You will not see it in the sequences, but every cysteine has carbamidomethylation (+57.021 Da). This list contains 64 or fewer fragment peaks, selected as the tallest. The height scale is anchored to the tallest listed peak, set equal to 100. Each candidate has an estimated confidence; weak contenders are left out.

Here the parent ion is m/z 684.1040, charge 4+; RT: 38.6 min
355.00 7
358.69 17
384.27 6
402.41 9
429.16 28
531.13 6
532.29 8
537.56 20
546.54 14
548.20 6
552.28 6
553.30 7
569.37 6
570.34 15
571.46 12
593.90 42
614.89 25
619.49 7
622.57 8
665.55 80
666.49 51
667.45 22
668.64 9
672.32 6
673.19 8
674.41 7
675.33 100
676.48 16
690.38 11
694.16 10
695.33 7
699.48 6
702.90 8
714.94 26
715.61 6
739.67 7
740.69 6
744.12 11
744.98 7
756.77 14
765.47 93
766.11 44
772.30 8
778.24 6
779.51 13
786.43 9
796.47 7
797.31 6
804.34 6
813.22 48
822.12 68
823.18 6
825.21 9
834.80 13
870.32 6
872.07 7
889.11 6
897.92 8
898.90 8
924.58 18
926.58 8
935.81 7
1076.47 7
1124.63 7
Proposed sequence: KDGTPFW(diox)NLLTVTPIKDDQGNTIK
Reliability: 0.35
Not ruled out: none of these (confidence 0.65)
Measured neutral mass: 2732.387 Da
Identified fragments:
355.00 7 unknown
358.69 17 unknown
384.27 6 b4-H2O
402.41 9 unknown
429.16 28 unknown
531.13 6 unknown
532.29 8 y5
537.56 20 unknown
546.54 14 b9++
548.20 6 unknown
552.28 6 unknown
553.30 7 unknown
569.37 6 unknown
570.34 15 unknown
571.46 12 unknown
593.90 42 unknown
614.89 25 y11++
619.49 7 unknown
622.57 8 unknown
665.55 80 y12++
666.49 51 unknown
667.45 22 unknown
668.64 9 unknown
672.32 6 unknown
673.19 8 unknown
674.41 7 unknown
675.33 100 unknown
676.48 16 unknown
690.38 11 unknown
694.16 10 unknown
695.33 7 unknown
699.48 6 unknown
702.90 8 b12++
714.94 26 y13++
715.61 6 unknown
739.67 7 unknown
740.69 6 unknown
744.12 11 unknown
744.98 7 unknown
756.77 14 unknown
765.47 93 y14++
766.11 44 unknown
772.30 8 unknown
778.24 6 unknown
779.51 13 unknown
786.43 9 unknown
796.47 7 unknown
797.31 6 unknown
804.34 6 unknown
813.22 48 unknown
822.12 68 y15++
823.18 6 unknown
825.21 9 unknown
834.80 13 unknown
870.32 6 unknown
872.07 7 unknown
889.11 6 unknown
897.92 8 unknown
898.90 8 unknown
924.58 18 unknown
926.58 8 unknown
935.81 7 y17++
1076.47 7 unknown
1124.63 7 unknown

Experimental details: The sample derives from Arabidopsis thaliana. Recombinant protein incubated with ATP, separated by SDS-PAGE, in-gel tryptic digestion, LC-MS/MS on an LTQ Orbitrap. Recorded for this sample: material: recombinant phototropin2 protein; genotype: wild type Phot2. Protease for the digest: trypsin. Measured on LTQ Orbitrap (CID). Fragments were measured at unit resolution, so match them within 0.5 m/z.